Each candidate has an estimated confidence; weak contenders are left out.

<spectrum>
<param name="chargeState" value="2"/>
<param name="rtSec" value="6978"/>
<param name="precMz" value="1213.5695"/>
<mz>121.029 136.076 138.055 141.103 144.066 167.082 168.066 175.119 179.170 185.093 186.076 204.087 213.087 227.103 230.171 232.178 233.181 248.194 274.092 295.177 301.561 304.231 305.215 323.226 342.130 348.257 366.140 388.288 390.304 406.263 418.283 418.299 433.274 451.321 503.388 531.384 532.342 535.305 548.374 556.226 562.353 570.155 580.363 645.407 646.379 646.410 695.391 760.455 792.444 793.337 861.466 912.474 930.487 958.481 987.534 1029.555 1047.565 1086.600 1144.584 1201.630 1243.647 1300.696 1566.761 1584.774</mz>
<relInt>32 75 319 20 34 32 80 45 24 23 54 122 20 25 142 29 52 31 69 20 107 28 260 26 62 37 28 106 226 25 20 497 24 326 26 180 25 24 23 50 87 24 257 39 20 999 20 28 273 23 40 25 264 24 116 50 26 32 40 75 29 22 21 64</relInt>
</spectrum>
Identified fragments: 451.321 = y1, 580.363 = y2, 695.391 = y3, 792.444 = y4, 418.299 = b1, 531.384 = b2, 646.410 = b3, 987.534 = b6, 1086.600 = b7, 1201.630 = b8, 1300.696 = b9, 562.353 = y2-H2O, 861.466 = y5-H3PO4, 390.304 = a1, 503.388 = a2, 185.093 = DP-CO internal, 213.087 = DP internal, 227.103 = PE internal, 342.130 = DPE internal, 556.226 = PEDVD internal, 305.215 = intact tag
Matches:
* [+304.2071]-LLDPEDVDVS[+79.9663]S[+79.9663]PDEK[+304.2071] (near certain, 99%)
Modifications: a TMTpro tag on the N-terminus, phosphorylation on S10, phosphorylation on S11 and a TMTpro tag on K15
Molecular formula: C86[13C]14H164N18[15N]4O42P2
Theoretical neutral mass: 2425.1200 Da
Precursor error: +1.8 ppm
Bonds covered: 11 of 14
Protein's organism: Mus musculus

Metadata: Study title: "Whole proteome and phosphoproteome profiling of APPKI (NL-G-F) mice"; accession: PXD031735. The specimen is from Mus musculus. Sample details: material: brain. Cleaved with trypsin. Instrument: Q Exactive HF (fragmentation by HCD).